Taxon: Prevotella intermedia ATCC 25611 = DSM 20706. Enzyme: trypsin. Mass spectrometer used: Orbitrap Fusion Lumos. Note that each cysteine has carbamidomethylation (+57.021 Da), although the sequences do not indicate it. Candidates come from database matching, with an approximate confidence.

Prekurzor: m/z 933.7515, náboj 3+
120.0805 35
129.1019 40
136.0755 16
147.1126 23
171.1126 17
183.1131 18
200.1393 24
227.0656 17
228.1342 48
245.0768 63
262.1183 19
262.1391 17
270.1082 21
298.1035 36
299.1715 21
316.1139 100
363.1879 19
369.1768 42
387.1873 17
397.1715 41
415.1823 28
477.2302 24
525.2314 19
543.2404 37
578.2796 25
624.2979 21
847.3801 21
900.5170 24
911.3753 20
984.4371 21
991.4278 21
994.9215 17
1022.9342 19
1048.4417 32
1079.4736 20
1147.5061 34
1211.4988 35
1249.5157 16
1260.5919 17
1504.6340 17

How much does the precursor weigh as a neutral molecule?
Result 2798.233 Da; calc: (m/z − 1.00728) × 3.

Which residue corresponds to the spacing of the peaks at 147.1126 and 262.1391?
Between the peaks lies a gap of 115.0265, matching aspartate (D), for which the residue mass is 115.0269.

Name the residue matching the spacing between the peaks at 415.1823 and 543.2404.
The step is 128.0581; glutamine (Q) has residue mass 128.0586 and matches it.

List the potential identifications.
EDAVQVIGSFNAEDIYHDM[+15.9949]ATNTDK
ID confidence: 99%

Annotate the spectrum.
y1	147.1126
y2	262.1391
y3	363.1879
y4	477.2302
y5	578.2796
y8	911.3753
y9	1048.4417
y10	1211.4988
y18++	1022.9342
y19++	1079.4736
b2	245.0768
b3	316.1139
b4	415.1823
b5	543.2404
y1-H2O	129.1019
y8-CH4SO	847.3801
y9-CH4SO	984.4371
y10-CH4SO	1147.5061
y11-CH4SO	1260.5919
b2-H2O	227.0656
b3-H2O	298.1035
b4-H2O	397.1715
b5-H2O	525.2314
b6-H2O	624.2979
a4	387.1873
internal-AV	171.1126
internal-VQ-CO	200.1393
internal-VQ	228.1342
internal-FN	262.1183
internal-AVQ	299.1715
imm F	120.0805
imm Y	136.0755

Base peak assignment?
It is b3 at m/z 316.1139: the first 3 residues (EDA), charge 1+.

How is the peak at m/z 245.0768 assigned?
Peak m/z 245.0768 -> b2: the first 2 residues (ED), charge 1+.

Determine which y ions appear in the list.
y1, y2, y3, y4, y5, y8, y9, y10, y18 and y19.

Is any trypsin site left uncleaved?
Zero.